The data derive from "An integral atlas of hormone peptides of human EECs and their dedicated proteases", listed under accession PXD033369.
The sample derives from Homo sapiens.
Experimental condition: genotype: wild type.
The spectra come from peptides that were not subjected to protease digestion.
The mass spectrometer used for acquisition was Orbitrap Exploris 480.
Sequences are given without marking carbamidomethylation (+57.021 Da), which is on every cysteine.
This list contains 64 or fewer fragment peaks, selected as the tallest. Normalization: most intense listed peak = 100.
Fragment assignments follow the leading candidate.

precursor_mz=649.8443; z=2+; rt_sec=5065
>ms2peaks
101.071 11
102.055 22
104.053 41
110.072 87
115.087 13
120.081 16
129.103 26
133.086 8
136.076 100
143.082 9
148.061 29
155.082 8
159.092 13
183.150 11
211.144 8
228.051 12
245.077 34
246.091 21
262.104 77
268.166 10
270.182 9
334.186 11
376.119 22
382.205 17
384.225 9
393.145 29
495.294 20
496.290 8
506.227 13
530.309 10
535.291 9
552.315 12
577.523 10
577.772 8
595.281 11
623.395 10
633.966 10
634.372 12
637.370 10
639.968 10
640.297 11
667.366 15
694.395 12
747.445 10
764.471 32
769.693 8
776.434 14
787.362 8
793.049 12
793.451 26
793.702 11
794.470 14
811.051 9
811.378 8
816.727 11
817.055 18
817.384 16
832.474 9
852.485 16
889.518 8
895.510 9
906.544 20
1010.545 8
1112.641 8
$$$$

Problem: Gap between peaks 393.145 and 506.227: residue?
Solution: The interval measures 113.082 and matches leucine or isoleucine (L/I), residue mass 113.084.

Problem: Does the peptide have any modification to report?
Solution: No modification to report.

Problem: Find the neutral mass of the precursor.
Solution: By the relation M = (m/z − 1.00728) × 2, M is 1297.674 Da.

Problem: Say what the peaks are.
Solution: y1+ +E at 148.06 | y2+ +N at 262.10 | y3+ +M at 393.15 | y4+ +I at 506.23 | b2+ +AA at 143.08 | b7+ at 637.37 | b8+ +G at 694.40 | b9+ +V at 793.45 | b10+ +I at 906.54 | y2-NH3+ at 245.08 | y3-NH3+ at 376.12 | b9-NH3+ at 776.43 | b10-NH3+ at 889.52 | a2+ at 115.09 | internal PGL at 268.17 | internal LGV at 270.18 | internal NLGV at 384.23 | internal PGLNL at 495.29 | internal PGLNLG at 552.32 | immonium E at 102.06 | immonium M at 104.05

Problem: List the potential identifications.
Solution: AAPGLNLGVIMNE
Reliability: 99%
Could also be: none

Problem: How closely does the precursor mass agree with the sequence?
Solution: The error is +3.1 ppm relative to the theoretical m/z of 649.8423.